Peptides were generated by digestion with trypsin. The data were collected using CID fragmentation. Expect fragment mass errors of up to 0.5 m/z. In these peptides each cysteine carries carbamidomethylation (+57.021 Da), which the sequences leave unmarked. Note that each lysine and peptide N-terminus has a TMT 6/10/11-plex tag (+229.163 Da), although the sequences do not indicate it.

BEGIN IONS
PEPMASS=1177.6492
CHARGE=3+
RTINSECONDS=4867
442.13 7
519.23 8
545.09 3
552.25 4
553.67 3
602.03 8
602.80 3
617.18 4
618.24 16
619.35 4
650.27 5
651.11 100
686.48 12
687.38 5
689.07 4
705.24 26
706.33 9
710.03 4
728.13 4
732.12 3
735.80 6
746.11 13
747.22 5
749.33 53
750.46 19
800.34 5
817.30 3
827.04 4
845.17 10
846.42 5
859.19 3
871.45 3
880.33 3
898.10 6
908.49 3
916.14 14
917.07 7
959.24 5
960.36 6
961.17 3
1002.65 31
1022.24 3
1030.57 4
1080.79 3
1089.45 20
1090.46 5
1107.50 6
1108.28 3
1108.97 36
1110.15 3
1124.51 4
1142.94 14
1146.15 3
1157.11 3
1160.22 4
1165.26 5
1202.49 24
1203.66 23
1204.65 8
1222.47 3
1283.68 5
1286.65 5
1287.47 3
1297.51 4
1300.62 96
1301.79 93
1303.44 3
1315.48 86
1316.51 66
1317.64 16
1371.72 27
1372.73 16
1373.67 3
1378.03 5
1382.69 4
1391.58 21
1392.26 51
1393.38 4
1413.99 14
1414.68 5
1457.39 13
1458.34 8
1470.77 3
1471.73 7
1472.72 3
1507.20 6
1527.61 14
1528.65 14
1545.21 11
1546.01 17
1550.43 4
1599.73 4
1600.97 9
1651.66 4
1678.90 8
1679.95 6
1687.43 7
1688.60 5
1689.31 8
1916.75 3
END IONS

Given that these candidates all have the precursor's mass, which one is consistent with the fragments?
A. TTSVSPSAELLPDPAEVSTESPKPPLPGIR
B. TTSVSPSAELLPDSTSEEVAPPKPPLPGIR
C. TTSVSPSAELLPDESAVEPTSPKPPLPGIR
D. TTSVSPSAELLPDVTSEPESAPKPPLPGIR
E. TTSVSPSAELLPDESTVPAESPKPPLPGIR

Candidate B, TTSVSPSAELLPDSTSEEVAPPKPPLPGIR. How many b and y ions does each candidate match? 26 for A, 35 for B, 26 for C, 27 for D and 28 for E.

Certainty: 0.99
Ion assignments:
- y4, 442.13
- y7, 749.33
- y9, 1203.66
- y10, 1300.62
- y10²⁺, 651.11
- y11, 1371.72
- y11²⁺, 686.48
- y12, 1470.77
- y12²⁺, 735.80
- y13²⁺, 800.34
- y15²⁺, 908.49
- y17²⁺, 1002.65
- y19²⁺, 1108.97
- y20²⁺, 1165.26
- y25²⁺, 1413.99
- y26²⁺, 1457.39
- y28²⁺, 1550.43
- y29²⁺, 1600.97
- b3, 519.23
- b4, 618.24
- b5, 705.24
- b8, 960.36
- b9, 1089.45
- b10, 1202.49
- b11, 1315.48
- b13, 1527.61
- b23²⁺, 1391.58
- b26²⁺, 1545.21
- b29²⁺, 1678.90
- y10-NH3, 1283.68
- b4 M+1, 619.35
- b5 M+1, 706.33
- y7 M+1, 750.46
- b8 M+1, 961.17
- b9 M+1, 1090.46
- y9 M+1, 1204.65
- y10 M+1, 1301.79
- b11 M+1, 1316.51
- y11 M+1, 1372.73
- b13 M+1, 1528.65